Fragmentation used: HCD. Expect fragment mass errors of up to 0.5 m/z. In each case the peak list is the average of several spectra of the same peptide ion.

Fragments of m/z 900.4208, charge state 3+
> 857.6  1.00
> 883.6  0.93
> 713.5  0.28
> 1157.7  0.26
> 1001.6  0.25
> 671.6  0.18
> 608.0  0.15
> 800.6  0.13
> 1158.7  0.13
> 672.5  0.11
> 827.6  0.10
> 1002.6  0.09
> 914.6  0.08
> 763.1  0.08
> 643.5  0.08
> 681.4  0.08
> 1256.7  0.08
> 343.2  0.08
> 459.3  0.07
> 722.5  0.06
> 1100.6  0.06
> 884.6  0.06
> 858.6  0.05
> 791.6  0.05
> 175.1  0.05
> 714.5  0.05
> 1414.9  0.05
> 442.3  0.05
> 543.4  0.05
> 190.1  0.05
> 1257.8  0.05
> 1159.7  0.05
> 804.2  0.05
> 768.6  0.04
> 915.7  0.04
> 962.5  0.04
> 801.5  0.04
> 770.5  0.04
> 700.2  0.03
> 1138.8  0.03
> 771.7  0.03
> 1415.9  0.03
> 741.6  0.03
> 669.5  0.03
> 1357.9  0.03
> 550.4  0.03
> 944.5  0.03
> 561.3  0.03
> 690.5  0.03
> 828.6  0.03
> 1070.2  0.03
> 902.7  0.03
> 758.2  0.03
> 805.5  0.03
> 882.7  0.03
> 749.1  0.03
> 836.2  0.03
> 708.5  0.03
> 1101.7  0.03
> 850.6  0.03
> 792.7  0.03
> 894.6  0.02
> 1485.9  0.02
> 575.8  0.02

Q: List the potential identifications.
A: (+42.01)-M(+15.99)FSHGADSAHDAGTVGVSSGVGATVPAR
Posterior probability: 99%
Other possibilities: nothing close

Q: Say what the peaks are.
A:
m/z 713.5: b14-18^2+
m/z 1157.7: y13
m/z 1001.6: y11
m/z 608.0: b11^2+
m/z 800.6: b16^2+
m/z 1158.7: y13 iso1
m/z 827.6: y9
m/z 1002.6: y11 iso1
m/z 914.6: y10
m/z 763.1: b15-18^2+
m/z 643.5: b12^2+
m/z 1256.7: y14
m/z 343.2: y3
m/z 722.5: b14^2+
m/z 1100.6: y12
m/z 175.1: y1
m/z 1414.9: y16
m/z 442.3: y4
m/z 543.4: y5
m/z 190.1: b1
m/z 1257.8: y14 iso1
m/z 804.2: b7
m/z 915.7: y10 iso1
m/z 962.5: b9
m/z 770.5: y8
m/z 1138.8: y25^2+
m/z 1415.9: y16 iso1
m/z 1357.9: y15
m/z 550.4: b10^2+
m/z 944.5: b9-18
m/z 561.3: b4
m/z 828.6: y9 iso1
m/z 1101.7: y12 iso1
m/z 1485.9: y17

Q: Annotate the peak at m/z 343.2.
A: Identity of m/z 343.2: y3 - the last 3 residues (PAR), charge 1+.

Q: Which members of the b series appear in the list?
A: b1, b4, b7, b9, b10, b11, b12, b14 and b16.

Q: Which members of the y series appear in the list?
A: y1, y3, y4, y5, y8, y9, y10, y11, y12, y13, y14, y15, y16, y17 and y25.